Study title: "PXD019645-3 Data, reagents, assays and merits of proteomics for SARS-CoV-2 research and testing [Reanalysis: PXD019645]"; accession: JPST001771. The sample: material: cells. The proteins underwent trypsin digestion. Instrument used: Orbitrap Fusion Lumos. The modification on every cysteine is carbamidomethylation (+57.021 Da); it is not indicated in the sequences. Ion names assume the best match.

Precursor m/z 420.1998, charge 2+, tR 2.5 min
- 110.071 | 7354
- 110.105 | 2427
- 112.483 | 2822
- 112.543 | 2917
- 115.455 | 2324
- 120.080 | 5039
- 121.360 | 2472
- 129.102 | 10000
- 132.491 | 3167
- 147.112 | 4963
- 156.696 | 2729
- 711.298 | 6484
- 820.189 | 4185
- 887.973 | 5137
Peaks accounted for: 147.112 y1 +K; 711.298 y6; 129.102 y1-H2O
Assignment: KTSECSK, very likely, 90%
PTMs: only the fixed ones
Formula: C32H58N10O14S
Theoretical neutral mass: 838.3855 Da
Mass error: -0.5 ppm
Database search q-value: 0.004
Observed mass: 838.385 Da
Residues the ladder does not order: T2-S6